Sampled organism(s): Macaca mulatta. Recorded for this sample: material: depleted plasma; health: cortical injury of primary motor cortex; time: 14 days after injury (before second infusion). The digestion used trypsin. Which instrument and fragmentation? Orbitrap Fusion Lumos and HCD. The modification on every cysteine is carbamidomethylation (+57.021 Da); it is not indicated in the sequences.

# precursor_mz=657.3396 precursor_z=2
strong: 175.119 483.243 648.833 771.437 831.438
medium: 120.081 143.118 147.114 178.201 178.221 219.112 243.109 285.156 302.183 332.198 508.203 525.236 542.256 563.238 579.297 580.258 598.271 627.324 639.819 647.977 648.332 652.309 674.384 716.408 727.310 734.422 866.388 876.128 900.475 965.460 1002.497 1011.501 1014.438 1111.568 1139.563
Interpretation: FALVREDGGGHR - 0.99
Modified residues: none
Elemental formula: C56H88N20O17
Precursor mass error: +0.8 ppm
Matched intensity: 54%
Bond coverage: 7 of 11
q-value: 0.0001
Neutral mass: 1312.665 Da
Order taken from the database: F1-A2, V4-R5
Marked peaks: [(120.081, "imm. F"), (175.119, "y1"), (219.112, "b2"), (332.198, "b3"), (483.243, "y5"), (580.258, "y6-H2O"), (598.271, "y6"), (648.332, "p-H2O++"), (648.833, "p-NH3++"), (716.408, "b6"), (727.310, "y7"), (831.438, "b7"), (866.388, "y8-NH3"), (965.460, "y9-NH3"), (1002.497, "b10"), (1111.568, "a11"), (1139.563, "b11")]